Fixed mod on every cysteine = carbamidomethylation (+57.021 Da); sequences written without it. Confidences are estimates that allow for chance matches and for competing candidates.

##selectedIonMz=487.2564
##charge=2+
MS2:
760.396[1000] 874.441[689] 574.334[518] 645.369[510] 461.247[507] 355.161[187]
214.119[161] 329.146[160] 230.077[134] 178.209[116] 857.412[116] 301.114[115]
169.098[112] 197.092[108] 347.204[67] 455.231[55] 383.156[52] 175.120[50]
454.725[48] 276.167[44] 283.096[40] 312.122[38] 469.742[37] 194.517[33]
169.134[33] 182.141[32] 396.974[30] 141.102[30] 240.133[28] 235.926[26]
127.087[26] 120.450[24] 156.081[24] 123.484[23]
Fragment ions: [(175.12, "y1 +R"), (276.17, "y2 +T"), (347.20, "y3 +A"), (461.25, "y4 +N"), (574.33, "y5 +L"), (645.37, "y6 +A"), (760.40, "y7 +D"), (874.44, "y8 +N"), (214.12, "b2 +VN"), (329.15, "b3 +D"), (857.41, "y8-NH3"), (197.09, "b2-NH3"), (312.12, "b3-NH3"), (383.16, "b4-NH3"), (230.08, "ND internal"), (301.11, "NDA internal")]
Match: VNDALNATR (confidence 0.99)
Modifications: none | Molecular formula: C39H68N14O15 | Theoretical neutral mass: 972.4989 Da | Precursor error: -0.6 ppm | Cleavages seen: 8 of 8 | Neutral mass: 972.498 Da | Order taken from the database: none

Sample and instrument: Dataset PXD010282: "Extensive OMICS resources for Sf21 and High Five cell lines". Species listed for the study: Spodoptera frugiperda and Trichoplusia ni. Experimental condition: strain: High Five; material: cells; extract: tryptic peptides, high pH reversed-phase prefractionated; method: MaxQuant Andromeda peak list, HCD FTMS. Protease for the digest: trypsin. Where isotope peaks gave a fragment's charge, it was converted to its singly charged m/z.